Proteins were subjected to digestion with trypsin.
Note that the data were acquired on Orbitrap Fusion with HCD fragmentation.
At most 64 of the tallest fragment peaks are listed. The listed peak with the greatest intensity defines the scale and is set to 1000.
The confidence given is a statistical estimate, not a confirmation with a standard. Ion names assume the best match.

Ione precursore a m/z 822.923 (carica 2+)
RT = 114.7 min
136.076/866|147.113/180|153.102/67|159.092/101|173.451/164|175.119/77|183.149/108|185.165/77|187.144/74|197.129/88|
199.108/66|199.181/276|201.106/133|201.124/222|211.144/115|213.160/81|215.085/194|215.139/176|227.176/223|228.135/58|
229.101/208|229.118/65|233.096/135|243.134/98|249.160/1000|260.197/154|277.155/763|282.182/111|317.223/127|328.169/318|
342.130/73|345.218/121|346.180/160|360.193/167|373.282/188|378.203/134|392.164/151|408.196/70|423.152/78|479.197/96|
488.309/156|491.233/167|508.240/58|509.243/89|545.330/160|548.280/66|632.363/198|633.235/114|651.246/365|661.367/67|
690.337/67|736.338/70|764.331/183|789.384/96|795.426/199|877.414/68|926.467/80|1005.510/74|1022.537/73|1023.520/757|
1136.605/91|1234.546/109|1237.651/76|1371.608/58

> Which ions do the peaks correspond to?
Y immonium at 136.076, y1 at 147.113, LP-CO internal at 183.149, TL-CO internal at 187.144, TL-H2O internal at 197.129, IL-CO internal at 199.181, PM-CO internal at 201.106, N(+0.98)I-CO internal at 201.124, LP internal at 211.144, MT-H2O internal at 215.085, TL internal at 215.139, IL internal at 227.176, PM internal at 229.101, N(+0.98)I internal at 229.118, MT internal at 233.096, a2 at 249.160, y2 at 260.197, b2 at 277.155, LMT-H2O internal at 328.169, LMT internal at 346.180, y3 at 373.282, PMY internal at 392.164, b3 at 408.196, YSGN(+0.98) internal at 423.152, PMYS internal at 479.197, y4 at 488.309, b4-H2O at 491.233, b4 at 509.243, y5 at 545.330, y6 at 632.363, PMYSGN(+0.98) internal at 651.246, y7 at 795.426, y8 at 926.467, y9-H2O at 1005.510, y9 at 1023.520, y10 at 1136.605, y11 at 1237.651

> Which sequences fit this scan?
YLMTLPMYSGN(+0.98)ILK
Reliability: almost certain, 99%
Alternative assignments: none

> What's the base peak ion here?
m/z 249.160 represents a2, namely the first 2 residues (YL), charge 1+, minus CO.